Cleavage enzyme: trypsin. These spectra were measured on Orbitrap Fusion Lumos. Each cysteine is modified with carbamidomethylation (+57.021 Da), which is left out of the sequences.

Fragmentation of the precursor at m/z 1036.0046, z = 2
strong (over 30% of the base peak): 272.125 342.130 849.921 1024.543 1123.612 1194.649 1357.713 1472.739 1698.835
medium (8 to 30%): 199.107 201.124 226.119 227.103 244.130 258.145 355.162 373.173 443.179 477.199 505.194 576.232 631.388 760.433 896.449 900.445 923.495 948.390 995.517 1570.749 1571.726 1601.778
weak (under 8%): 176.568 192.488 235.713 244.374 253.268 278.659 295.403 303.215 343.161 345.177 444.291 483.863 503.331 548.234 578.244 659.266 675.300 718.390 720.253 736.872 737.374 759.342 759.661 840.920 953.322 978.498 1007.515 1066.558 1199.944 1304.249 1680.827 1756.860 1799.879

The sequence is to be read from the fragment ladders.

The neutral mass of the precursor (m/z 1036.0046, 2+) is 2069.995 Da.

y series, read from the C-terminus, starting from water plus a proton (19.018):
y2 303.215: +284.197 = a gap consistent with K + R
y4 503.331: +200.116 = a gap consistent with L/I + S, or T + V
y5 631.388: +128.057 = Q
y6 760.433: +129.045 = E
y7 923.495: +163.062 = Y
y8 1024.543: +101.048 = T
y9 1123.612: +99.069 = V
y10 1194.649: +71.037 = A
y11 1357.713: +163.064 = Y
y12 1472.739: +115.026 = D
y13 1601.778: +129.039 = E
y14 1698.835: +97.057 = P
y15 1799.879: +101.044 = T
Delta (MH+ - last y): 271.12 = a gap consistent with D + R

In the b series, reading runs from the N-terminus and begins at a proton (1.007):
b 272.125: +271.118 = a gap consistent with D + R
b 373.173: +101.048 = T
b 948.390: +575.217 = an open gap

These singly charged ions give only part of the sequence: (271.118 Da)TPEDYAVTYEQ(200.116 Da)(284.197 Da).

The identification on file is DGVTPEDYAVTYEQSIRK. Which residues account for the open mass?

DGV weighs 271.117, for the gap of 271.118.
SI weighs 200.116, for the gap of 200.116.
RK weighs 284.196, for the gap of 284.197.
Whole peptide: calculated 2069.991 Da, measured 2069.995.

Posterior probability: 0.99
What each peak is: y8 (1024.543) | y14 (1698.835) | y9 (1123.612) | y10 (1194.649) | internal PED (342.130) | y12 (1472.739) | y11 (1357.713) | y14 2+ (849.921) | b3 (272.125) | y7 (923.495) | b4 (373.173) | y6 (760.433) | b4-H2O (355.162) | internal PEDYA (576.232) | internal PEDY (505.194) | y5 (631.388) | a3 (244.130) | y15 2+ (900.445) | internal VT (201.124) | internal PE (227.103) | y13 (1601.778) | internal TP (199.107) | internal GVT (258.145) | b9 (948.390) | internal TPED (443.179) | y15 (1799.879) | y4 (503.331) | y12 2+ iso1 (737.374) | y8-NH3 (1007.515) | y14-H2O (1680.827) | y17 2+ (978.498) | internal PEDYAV (675.300) | y2 (303.215) | y12 2+ (736.872) | a4 (345.177) | y14-H2O 2+ (840.920)